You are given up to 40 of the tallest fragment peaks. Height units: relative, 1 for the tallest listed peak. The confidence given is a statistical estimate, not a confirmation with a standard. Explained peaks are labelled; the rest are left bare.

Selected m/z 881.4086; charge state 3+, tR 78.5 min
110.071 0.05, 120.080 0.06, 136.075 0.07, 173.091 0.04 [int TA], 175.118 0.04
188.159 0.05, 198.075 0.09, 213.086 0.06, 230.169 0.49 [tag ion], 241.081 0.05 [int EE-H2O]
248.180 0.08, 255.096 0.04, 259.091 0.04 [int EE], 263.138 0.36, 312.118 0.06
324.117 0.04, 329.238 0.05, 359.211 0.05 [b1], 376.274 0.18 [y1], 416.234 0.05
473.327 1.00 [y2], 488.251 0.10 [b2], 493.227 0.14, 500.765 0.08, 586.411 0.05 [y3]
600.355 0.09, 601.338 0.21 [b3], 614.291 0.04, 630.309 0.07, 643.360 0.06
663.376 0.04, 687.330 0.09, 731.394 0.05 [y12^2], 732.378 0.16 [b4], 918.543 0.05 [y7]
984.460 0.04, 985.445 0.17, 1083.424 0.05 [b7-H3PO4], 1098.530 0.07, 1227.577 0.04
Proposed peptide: [+229.1629]-EELMS[+79.9663]S[+79.9663]DLEETAGSTSIPK[+229.1629]
ID confidence: 65%
Alternative assignments: [+229.1629]-EELMS[+79.9663]SDLEET[+79.9663]AGSTSIPK[+229.1629] (confidence 15%); [+229.1629]-EELMSS[+79.9663]DLEET[+79.9663]AGSTSIPK[+229.1629] (confidence 5%)
Observed mass: 2641.204 Da

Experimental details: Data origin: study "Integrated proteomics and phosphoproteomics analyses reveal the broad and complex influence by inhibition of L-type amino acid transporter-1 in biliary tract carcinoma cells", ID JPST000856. The analysed material came from Homo sapiens. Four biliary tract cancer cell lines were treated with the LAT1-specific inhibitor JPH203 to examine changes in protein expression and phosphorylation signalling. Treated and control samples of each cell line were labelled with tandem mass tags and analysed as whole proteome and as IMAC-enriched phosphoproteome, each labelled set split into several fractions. The sample: strain: KKU-213; material: biliary tract cancer cells; extract: IMAC phosphopeptide enrichment. The digest was prepared with trypsin. These spectra were measured on Q Exactive.